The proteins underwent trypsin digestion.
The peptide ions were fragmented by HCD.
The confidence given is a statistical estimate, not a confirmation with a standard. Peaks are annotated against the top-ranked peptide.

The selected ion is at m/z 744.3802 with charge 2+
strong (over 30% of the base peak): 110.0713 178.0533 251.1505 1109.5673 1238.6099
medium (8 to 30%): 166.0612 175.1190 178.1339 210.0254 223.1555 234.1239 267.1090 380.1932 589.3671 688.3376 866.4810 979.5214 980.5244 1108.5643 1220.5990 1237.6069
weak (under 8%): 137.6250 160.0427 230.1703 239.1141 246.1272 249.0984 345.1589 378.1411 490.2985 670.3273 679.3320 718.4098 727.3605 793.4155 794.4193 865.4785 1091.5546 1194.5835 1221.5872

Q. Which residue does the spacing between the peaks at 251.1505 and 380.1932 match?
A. The distance between the peaks is 129.0427, which fits the residue mass of glutamate (E), 129.0426.

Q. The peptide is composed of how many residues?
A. A total of 12 residues.

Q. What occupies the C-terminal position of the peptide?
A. R (arginine).

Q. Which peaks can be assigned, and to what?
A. 175.1190 -> y1+, 490.2985 -> y4+, 589.3671 -> y5+, 718.4098 -> y6+, 865.4785 -> y7+, 979.5214 -> y8+, 1108.5643 -> y9+, 1237.6069 -> y10+, 251.1505 -> b2+, 380.1932 -> b3+, 223.1555 -> a2+, 239.1141 -> internal-HE-CO, 249.0984 -> internal-HE-H2O, 267.1090 -> internal-HE, 110.0713 -> imm H

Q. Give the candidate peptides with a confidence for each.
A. LHEENFEVTTLR, 99%

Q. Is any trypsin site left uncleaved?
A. Missed cleavages: none.

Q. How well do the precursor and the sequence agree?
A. Taking 744.3781 as the calculated m/z, the error equals +2.8 ppm.

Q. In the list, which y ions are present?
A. y1, y4, y5, y6, y7, y8, y9 and y10.